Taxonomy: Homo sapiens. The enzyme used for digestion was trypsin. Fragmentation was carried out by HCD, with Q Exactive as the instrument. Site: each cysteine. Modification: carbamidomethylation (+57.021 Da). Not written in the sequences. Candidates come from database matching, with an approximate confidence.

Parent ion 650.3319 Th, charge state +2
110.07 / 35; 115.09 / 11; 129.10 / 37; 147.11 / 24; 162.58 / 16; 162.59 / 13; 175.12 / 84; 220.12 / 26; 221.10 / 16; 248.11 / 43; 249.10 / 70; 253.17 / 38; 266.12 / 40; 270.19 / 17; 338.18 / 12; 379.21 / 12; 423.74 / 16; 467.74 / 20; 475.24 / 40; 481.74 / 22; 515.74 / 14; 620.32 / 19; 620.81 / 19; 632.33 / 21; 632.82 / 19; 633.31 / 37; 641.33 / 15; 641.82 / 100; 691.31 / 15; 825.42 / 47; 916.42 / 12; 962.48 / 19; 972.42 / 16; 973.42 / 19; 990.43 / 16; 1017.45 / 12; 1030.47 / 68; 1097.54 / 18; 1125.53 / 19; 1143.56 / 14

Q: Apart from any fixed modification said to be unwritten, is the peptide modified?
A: Negative.

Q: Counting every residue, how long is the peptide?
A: 11 amino acid residues.

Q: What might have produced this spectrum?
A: LRGGPQSEHYR (near certain, 99%)

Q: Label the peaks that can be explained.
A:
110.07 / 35 Imm-H; 115.09 / 11 ?; 129.10 / 37 ?; 147.11 / 24 ?; 162.58 / 16 ?; 162.59 / 13 ?; 175.12 / 84 y1; 220.12 / 26 ?; 221.10 / 16 ?; 248.11 / 43 ?; 249.10 / 70 ?; 253.17 / 38 b2-NH3; 266.12 / 40 ?; 270.19 / 17 b2; 338.18 / 12 y2; 379.21 / 12 ?; 423.74 / 16 ?; 467.74 / 20 ?; 475.24 / 40 y3; 481.74 / 22 b9++; 515.74 / 14 y9++; 620.32 / 19 ?; 620.81 / 19 ?; 632.33 / 21 ?; 632.82 / 19 ?; 633.31 / 37 ?; 641.33 / 15 parent-H2O++; 641.82 / 100 parent-NH3++; 691.31 / 15 y5; 825.42 / 47 b8; 916.42 / 12 y7; 962.48 / 19 b9; 972.42 / 16 ?; 973.42 / 19 ?; 990.43 / 16 ?; 1017.45 / 12 ?; 1030.47 / 68 y9; 1097.54 / 18 a10; 1125.53 / 19 b10; 1143.56 / 14 ?

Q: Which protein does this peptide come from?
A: Ceramide-1-phosphate transfer protein (CPTP, Q5TA50), residues 67 to 77.

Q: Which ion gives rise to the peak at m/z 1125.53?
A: The peak at m/z 1125.53 is assigned to b10, which represents the first 10 residues (LRGGPQSEHY), charge 1+.